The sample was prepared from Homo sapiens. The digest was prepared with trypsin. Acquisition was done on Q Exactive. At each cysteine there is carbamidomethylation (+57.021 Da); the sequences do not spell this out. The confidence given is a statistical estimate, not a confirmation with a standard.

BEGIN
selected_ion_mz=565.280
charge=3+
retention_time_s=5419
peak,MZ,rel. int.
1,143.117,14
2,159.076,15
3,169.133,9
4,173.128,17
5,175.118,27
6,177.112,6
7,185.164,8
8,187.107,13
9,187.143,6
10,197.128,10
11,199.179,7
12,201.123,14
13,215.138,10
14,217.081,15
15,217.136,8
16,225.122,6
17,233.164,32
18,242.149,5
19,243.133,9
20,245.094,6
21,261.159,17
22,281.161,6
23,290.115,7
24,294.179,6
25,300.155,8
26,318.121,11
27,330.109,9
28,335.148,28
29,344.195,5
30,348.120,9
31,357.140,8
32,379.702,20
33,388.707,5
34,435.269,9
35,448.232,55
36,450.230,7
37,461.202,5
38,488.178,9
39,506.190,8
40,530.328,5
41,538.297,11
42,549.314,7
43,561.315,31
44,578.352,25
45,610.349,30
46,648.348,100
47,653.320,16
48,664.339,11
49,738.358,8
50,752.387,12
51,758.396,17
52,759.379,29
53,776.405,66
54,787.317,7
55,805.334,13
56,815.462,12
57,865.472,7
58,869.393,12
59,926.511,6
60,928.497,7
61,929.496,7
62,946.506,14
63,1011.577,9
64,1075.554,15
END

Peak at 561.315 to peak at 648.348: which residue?
The match is serine (S): gap 87.033, residue mass 87.032.

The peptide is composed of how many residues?
It has 15 residues.

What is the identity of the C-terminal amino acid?
Arginine [R].

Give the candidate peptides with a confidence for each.
SAMSEIEGIQSLICR
P(correct): 99%

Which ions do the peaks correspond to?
[(159.076, "b2"), (173.128, "int. SL-CO"), (175.118, "y1"), (201.123, "int. SL"), (215.138, "int. EI-CO"), (217.081, "int. SE"), (225.122, "int. EI-H2O"), (242.149, "int. IQ"), (243.133, "int. EI"), (281.161, "y4(2+)"), (290.115, "b3"), (300.155, "int. IEG"), (318.121, "y2-NH3"), (330.109, "int. MSE-H2O"), (335.148, "y2"), (348.120, "int. MSE"), (379.702, "y6-H2O(2+)"), (388.707, "y6(2+)"), (448.232, "y3"), (461.202, "int. MSEI"), (488.178, "b5-H2O"), (506.190, "b5"), (561.315, "y4"), (648.348, "y5"), (758.396, "y6-H2O"), (759.379, "y6-NH3"), (776.405, "y6"), (805.334, "b8"), (928.497, "y8-H2O"), (929.496, "y8-H2O isotope"), (946.506, "y8"), (1075.554, "y9")]

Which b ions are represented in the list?
b2, b3, b5 and b8.

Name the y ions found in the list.
y1, y2, y3, y4, y5, y6, y8 and y9.

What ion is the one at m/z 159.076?
m/z 159.076 is due to b2, that is, the first 2 residues (SA), charge 1+.